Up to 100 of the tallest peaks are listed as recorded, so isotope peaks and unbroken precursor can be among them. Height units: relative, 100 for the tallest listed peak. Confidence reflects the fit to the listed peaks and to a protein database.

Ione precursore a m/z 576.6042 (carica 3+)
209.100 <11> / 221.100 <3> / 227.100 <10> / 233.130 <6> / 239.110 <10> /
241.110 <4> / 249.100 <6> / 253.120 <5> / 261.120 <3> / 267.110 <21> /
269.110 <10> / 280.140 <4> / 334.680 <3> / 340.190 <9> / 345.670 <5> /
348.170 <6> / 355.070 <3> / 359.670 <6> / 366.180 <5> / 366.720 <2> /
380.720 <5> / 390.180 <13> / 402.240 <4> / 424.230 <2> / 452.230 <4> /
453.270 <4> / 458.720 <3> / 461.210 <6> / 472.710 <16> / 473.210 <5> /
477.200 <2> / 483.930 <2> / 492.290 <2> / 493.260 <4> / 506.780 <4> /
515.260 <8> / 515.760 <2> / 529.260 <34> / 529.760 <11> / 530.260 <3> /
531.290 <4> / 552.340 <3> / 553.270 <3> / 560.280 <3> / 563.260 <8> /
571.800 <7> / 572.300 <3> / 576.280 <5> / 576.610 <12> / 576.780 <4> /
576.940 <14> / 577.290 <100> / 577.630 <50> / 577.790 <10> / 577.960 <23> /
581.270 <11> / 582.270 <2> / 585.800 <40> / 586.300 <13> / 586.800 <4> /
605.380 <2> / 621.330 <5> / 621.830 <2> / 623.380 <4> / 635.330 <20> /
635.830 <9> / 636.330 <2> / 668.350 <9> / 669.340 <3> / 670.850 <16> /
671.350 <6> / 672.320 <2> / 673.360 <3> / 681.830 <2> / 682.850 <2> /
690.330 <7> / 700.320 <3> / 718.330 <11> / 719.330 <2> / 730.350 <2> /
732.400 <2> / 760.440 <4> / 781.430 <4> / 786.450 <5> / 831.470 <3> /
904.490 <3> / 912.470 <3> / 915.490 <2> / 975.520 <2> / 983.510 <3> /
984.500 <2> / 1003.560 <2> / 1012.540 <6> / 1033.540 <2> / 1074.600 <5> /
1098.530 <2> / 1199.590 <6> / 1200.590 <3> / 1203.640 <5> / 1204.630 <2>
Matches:
1. HMPYTDAMIHEVQR | 90%
Mods: none | Molecular formula: C74H114N22O22S2 | Calculated monoisotopic mass: 1726.7919 Da | Precursor error: -0.7 ppm | Bonds covered: 10 of 13 | Precursor neutral mass: 1726.791 Da | Residues whose order the peaks leave open: H1-M2, V12-R14
Fragment matches: 241.11 -> a2 | 269.11 -> b2 | 334.68 -> y5++ | 402.24 -> y3 | 531.29 -> y4 | 576.61 -> precursor+++ | 576.94 -> precursor+++ isotope | 668.35 -> y5 | 681.83 -> y11++ | 730.35 -> y12++ | 781.43 -> y6 | 912.47 -> y7 | 983.51 -> y8 | 1098.53 -> y9 | 1199.59 -> y10 | 1200.59 -> y10 isotope

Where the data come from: Sample from Rattus norvegicus. Proteins were subjected to digestion with trypsin. Spectra from Q Exactive HF-X.